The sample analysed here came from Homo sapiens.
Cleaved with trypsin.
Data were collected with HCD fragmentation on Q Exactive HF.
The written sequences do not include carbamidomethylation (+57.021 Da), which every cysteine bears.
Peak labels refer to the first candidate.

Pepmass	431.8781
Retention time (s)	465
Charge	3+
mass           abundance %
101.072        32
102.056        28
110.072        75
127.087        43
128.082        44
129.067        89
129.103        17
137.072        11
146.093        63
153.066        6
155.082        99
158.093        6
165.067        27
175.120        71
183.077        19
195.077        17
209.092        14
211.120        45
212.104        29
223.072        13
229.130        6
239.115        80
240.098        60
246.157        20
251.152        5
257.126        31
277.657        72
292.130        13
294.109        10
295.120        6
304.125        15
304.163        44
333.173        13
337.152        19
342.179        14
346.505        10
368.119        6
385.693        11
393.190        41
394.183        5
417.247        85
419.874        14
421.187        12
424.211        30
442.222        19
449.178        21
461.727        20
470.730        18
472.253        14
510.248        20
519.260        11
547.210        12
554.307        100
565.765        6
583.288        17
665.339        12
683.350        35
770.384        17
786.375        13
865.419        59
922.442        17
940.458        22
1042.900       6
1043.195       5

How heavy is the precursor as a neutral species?
1292.612 Da, which is the difference m/z − 1.00728 multiplied by 3.

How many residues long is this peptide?
Length: 11 residues.

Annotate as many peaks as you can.
y1 (175.12) | y2 (304.16) | y3 (417.25) | y4 (554.31) | y4^2 (277.66) | y5 (683.35) | y5^2 (342.18) | y6 (770.38) | y6^2 (385.69) | y7^2 (442.22) | y8 (940.46) | y8^2 (470.73) | y9^2 (519.26) | y9^3 (346.51) | y10^2 (583.29) | b2 (257.13) | y1-NH3 (158.09) | y5-H2O (665.34) | y5-H2O^2 (333.17) | y7-H2O (865.42) | y8-H2O (922.44) | y8-H2O^2 (461.73) | y9-H2O^2 (510.25) | b2-H2O (239.12) | b2-NH3 (240.10) | b3-NH3 (337.15) | b4-H2O (393.19) | a1 (101.07) | a2 (229.13) | int(PG-CO) (127.09) | int(PG) (155.08) | int(HI) (251.15) | imm. E (102.06) | imm. H (110.07)

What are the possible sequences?
QQPGP(+15.99)SEHIER, 90%